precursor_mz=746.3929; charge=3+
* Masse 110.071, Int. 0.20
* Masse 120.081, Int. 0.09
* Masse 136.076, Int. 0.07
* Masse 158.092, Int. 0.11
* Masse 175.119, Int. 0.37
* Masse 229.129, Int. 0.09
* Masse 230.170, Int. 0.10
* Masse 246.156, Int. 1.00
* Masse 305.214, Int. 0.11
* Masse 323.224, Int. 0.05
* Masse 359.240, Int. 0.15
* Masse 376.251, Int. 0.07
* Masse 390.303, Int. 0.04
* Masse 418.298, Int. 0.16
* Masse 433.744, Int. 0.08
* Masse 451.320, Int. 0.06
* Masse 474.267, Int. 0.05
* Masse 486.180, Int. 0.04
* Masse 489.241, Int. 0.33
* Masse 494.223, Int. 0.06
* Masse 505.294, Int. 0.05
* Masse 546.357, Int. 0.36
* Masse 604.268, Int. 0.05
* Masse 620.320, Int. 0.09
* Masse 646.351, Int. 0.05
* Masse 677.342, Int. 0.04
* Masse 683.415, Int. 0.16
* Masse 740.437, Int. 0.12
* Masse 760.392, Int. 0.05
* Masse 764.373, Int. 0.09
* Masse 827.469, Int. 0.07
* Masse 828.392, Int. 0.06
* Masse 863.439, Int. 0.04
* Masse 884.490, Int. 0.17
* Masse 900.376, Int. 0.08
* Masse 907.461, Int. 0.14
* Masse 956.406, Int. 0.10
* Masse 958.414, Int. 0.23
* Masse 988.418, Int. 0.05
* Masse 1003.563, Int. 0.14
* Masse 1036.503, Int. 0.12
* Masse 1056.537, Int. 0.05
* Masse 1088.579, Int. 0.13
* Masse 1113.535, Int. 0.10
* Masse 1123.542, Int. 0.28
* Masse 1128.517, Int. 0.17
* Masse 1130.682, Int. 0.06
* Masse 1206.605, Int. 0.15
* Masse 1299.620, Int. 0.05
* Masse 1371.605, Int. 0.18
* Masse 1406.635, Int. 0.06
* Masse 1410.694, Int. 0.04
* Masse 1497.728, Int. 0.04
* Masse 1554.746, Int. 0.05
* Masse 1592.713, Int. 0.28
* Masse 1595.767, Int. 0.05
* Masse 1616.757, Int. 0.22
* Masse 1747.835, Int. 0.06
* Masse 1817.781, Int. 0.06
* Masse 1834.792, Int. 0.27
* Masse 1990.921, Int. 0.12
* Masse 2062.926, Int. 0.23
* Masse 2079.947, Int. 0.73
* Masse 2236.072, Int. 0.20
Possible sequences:
#1 (+304.21)-IQHGSGFGIEFNATDALR, secure
Explained intensity: 34% | Organism: Mus musculus | Precursor neutral mass: 2236.157 Da
Interpreted peaks:
110.071: immonium H
120.081: immonium F
158.092: y1-NH3
175.119: y1
305.214: whole tag
359.240: y3
390.303: a1
418.298: b1
433.744: b6-H2O++
474.267: y4
546.357: b2
646.351: y6
677.342: y12++
683.415: b3
740.437: b4
760.392: y7
827.469: b5
884.490: b6
907.461: y8
1036.503: y9
1088.579: b8
1206.605: y11
1410.694: y13
1497.728: y14
1554.746: y15

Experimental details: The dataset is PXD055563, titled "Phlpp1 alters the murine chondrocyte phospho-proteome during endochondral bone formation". Organism(s): Mus musculus. Experimental condition: material: chondrocytes; extract: total protein (unenriched); fraction: 06. Protease used: trypsin. Run on Orbitrap Fusion Lumos.